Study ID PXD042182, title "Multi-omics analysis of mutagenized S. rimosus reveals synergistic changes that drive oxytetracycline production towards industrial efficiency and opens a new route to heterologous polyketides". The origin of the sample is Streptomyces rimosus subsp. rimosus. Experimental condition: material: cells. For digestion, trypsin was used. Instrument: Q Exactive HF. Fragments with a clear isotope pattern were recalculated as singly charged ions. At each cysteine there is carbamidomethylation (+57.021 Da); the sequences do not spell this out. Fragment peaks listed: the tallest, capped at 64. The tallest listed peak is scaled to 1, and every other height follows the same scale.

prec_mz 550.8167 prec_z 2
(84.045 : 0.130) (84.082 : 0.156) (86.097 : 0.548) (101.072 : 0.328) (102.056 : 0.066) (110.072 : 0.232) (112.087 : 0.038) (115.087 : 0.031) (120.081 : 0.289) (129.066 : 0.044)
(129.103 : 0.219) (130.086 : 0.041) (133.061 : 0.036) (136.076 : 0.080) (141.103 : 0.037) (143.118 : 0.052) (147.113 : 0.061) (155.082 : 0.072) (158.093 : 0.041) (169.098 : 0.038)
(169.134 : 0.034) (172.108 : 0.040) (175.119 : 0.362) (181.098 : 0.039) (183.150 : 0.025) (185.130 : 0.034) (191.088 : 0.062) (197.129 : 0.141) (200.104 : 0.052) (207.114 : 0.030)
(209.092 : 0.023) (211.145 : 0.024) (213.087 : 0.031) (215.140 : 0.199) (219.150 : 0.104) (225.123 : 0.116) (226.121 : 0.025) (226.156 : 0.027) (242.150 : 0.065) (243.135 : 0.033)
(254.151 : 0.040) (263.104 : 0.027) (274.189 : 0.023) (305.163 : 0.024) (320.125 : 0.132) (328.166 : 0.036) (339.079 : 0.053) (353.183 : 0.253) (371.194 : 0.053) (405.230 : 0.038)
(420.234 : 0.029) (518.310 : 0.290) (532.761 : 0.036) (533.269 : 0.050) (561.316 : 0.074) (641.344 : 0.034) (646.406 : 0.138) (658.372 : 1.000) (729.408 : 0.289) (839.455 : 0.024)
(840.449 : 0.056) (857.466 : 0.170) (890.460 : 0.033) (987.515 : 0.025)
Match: (pyro)-QPFVKPFVR
Confidence: 99%
Modifications: cyclisation to pyroglutamate on the N-terminus | Chemical formula: C55H81N13O11 | Precursor mass error: +0.9 ppm | Cleavages seen: 5 of 8 | Protein match: ABC transporter-binding protein (SRIMR7_25510, A0ABY3Z5F7)
Interpreted peaks:
(84.045 : 0.130) [a(1)] (84.082 : 0.156) [imm. K-NH3] (86.097 : 0.548) [unknown] (101.072 : 0.328) [imm. Q] (102.056 : 0.066) [unknown] (110.072 : 0.232) [unknown] (112.087 : 0.038) [imm. R-NH3] (115.087 : 0.031) [unknown] (120.081 : 0.289) [imm. F] (129.066 : 0.044) [unknown]
(129.103 : 0.219) [unknown] (130.086 : 0.041) [unknown] (133.061 : 0.036) [unknown] (136.076 : 0.080) [unknown] (141.103 : 0.037) [unknown] (143.118 : 0.052) [unknown] (147.113 : 0.061) [unknown] (155.082 : 0.072) [unknown] (158.093 : 0.041) [y(1)-NH3] (169.098 : 0.038) [unknown]
(169.134 : 0.034) [unknown] (172.108 : 0.040) [unknown] (175.119 : 0.362) [y(1)] (181.098 : 0.039) [a(2)] (183.150 : 0.025) [unknown] (185.130 : 0.034) [unknown] (191.088 : 0.062) [unknown] (197.129 : 0.141) [unknown] (200.104 : 0.052) [unknown] (207.114 : 0.030) [unknown]
(209.092 : 0.023) [b(2)] (211.145 : 0.024) [unknown] (213.087 : 0.031) [unknown] (215.140 : 0.199) [unknown] (219.150 : 0.104) [unknown] (225.123 : 0.116) [unknown] (226.121 : 0.025) [unknown] (226.156 : 0.027) [unknown] (242.150 : 0.065) [unknown] (243.135 : 0.033) [unknown]
(254.151 : 0.040) [unknown] (263.104 : 0.027) [unknown] (274.189 : 0.023) [y(2)] (305.163 : 0.024) [unknown] (320.125 : 0.132) [unknown] (328.166 : 0.036) [a(3)] (339.079 : 0.053) [unknown] (353.183 : 0.253) [unknown] (371.194 : 0.053) [unknown] (405.230 : 0.038) [unknown]
(420.234 : 0.029) [unknown] (518.310 : 0.290) [y(4)] (532.761 : 0.036) [unknown] (533.269 : 0.050) [unknown] (561.316 : 0.074) [unknown] (641.344 : 0.034) [unknown] (646.406 : 0.138) [y(5)] (658.372 : 1.000) [unknown] (729.408 : 0.289) [unknown] (839.455 : 0.024) [unknown]
(840.449 : 0.056) [unknown] (857.466 : 0.170) [unknown] (890.460 : 0.033) [unknown] (987.515 : 0.025) [unknown]